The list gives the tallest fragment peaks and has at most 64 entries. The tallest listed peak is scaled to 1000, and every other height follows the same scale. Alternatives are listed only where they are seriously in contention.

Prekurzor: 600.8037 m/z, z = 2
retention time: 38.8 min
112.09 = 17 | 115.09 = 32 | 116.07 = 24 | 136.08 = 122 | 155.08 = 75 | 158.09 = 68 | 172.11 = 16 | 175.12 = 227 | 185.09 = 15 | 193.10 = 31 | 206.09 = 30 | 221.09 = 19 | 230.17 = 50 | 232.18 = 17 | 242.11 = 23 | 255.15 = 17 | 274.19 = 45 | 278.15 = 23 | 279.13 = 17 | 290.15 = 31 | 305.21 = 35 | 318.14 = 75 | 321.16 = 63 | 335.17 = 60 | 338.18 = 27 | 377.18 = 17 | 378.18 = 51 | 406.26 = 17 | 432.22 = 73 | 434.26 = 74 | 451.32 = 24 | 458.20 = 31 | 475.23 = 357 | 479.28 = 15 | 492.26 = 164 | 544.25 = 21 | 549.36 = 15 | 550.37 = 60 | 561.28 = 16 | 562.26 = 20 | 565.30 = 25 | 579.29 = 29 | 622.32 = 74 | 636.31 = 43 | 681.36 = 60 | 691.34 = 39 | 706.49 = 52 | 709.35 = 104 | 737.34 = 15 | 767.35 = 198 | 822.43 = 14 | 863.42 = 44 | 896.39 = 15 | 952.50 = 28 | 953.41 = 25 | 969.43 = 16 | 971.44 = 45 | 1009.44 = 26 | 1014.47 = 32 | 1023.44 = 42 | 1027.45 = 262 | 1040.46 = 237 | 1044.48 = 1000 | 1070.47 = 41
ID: [TMTpro]-EMGSPGYR (99%)
Modifications: a TMTpro tag on the N-terminus
Precursor error: -0.1 ppm
Explained intensity: 44%
Bonds covered: 6 of 7
Protein match: Large ribosomal subunit protein uL30-like 1 (Rpl7l1, Q9D8M4)
Location: 227-234
Protein's organism: Mus musculus
Precursor neutral mass: 1199.593 Da
Stretches of unproven order: P5-G6
Peak assignments: [(175.12, "y1 +R"), (338.18, "y2 +Y"), (492.26, "y4 +PG"), (579.29, "y5 +S"), (290.15, "y5 2+"), (636.31, "y6 +G"), (767.35, "y7 +M"), (434.26, "b1 +[TMTpro]-E"), (565.30, "b2 +M"), (622.32, "b3 +G"), (709.35, "b4 +S"), (863.42, "b6 +PG"), (158.09, "y1-NH3"), (321.16, "y2-NH3"), (378.18, "y3-NH3"), (475.23, "y4-NH3"), (561.28, "y5-H2O"), (562.26, "y5-NH3"), (691.34, "b4-H2O"), (406.26, "a1"), (681.36, "a4"), (242.11, "internal GSP"), (318.14, "internal PGY"), (112.09, "imm R-NH3"), (136.08, "imm Y"), (305.21, "cleaved tag")]

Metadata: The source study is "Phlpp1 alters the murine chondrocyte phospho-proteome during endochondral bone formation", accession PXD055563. Organism(s): Mus musculus. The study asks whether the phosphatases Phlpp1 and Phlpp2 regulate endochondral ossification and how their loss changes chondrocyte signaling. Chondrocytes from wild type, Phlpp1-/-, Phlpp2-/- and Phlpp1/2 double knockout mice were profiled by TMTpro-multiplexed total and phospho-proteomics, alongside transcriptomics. Sample details: material: chondrocytes; extract: total protein (unenriched); fraction: 07. Protease used: trypsin. MS/MS acquired on Orbitrap Fusion Lumos.